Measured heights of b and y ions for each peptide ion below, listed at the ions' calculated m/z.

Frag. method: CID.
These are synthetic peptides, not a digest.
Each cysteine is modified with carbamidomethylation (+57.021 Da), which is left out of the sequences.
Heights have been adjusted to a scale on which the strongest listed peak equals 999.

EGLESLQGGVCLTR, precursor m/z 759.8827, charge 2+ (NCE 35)
276.167; 120 y2 | 300.155; 60 b3 | 389.251; 120 y3 | 429.198; 90 b4 | 502.271; 20 y9^2 | 516.230; 40 b5 | 545.787; 30 y10^2 | 549.281; 929 y4 |
610.309; 130 y11^2 | 629.314; 200 b6 | 648.350; 130 y5 | 666.851; 60 y12^2 | 695.361; 30 y13^2 | 705.371; 340 y6 | 814.394; 70 b8 | 871.416; 50 b9 |
890.451; 999 y8 | 970.484; 270 b10 | 1003.535; 280 y9 | 1090.567; 430 y10 | 1130.515; 50 b11 | 1219.610; 100 y11 | 1243.599; 80 b12 | 1344.646; 80 b13

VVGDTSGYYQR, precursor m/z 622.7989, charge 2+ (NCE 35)
199.144; 160 b2 | 256.166; 40 b3 | 303.178; 60 y2 | 371.193; 110 b4 | 387.182; 10 y6^2 | 437.706; 30 y7^2 | 466.241; 230 y3 | 472.240; 120 b5 |
495.220; 70 y8^2 | 523.731; 110 y9^2 | 559.272; 90 b6 | 573.265; 270 y10^2 | 629.304; 80 y4 | 686.326; 330 y5 | 773.358; 370 y6 | 779.357; 80 b8 |
874.405; 270 y7 | 942.420; 30 b9 | 989.432; 70 y8 | 1046.454; 999 y9 | 1070.479; 40 b10 | 1145.522; 20 y10

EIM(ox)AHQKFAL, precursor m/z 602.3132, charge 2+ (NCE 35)
203.139; 65 y2 | 243.134; 52 b2 | 303.684; 52 y5^2 | 350.207; 117 y3 | 372.214; 246 y6^2 | 390.169; 78 b3 | 407.732; 39 y7^2 | 427.713; 39 b7^2 |
461.206; 52 b4 | 478.302; 272 y4 | 481.250; 363 y8^2 | 501.247; 415 b8^2 | 536.766; 999 b9^2 | 537.792; 182 y9^2 | 606.361; 26 y5 | 726.324; 143 b6 |
743.420; 182 y6 | 814.457; 117 y7 | 854.419; 169 b7 | 961.492; 52 y8 | 1001.487; 52 b8

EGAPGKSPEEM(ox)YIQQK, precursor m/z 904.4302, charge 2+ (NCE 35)
403.230; 35 y3 | 516.314; 35 y4 | 540.278; 35 b6 | 591.279; 47 y9^2 | 627.310; 47 b7 | 679.377; 47 y5 | 698.842; 35 y11^2 | 703.319; 35 b13^2 |
727.353; 12 y12^2 | 767.348; 94 b14^2 | 775.880; 999 y13^2 | 811.398; 106 y14^2 | 826.413; 59 y6 | 831.377; 35 b15^2 | 839.909; 235 y15^2 | 853.405; 35 b9 |
955.455; 47 y7 | 982.448; 24 b10 | 1084.498; 24 y8 | 1129.483; 12 b11 | 1181.551; 364 y9 | 1268.583; 400 y10 | 1292.546; 24 b12 | 1396.678; 12 y11 |
1405.630; 71 b13 | 1453.699; 12 y12 | 1533.689; 47 b14 | 1550.752; 12 y13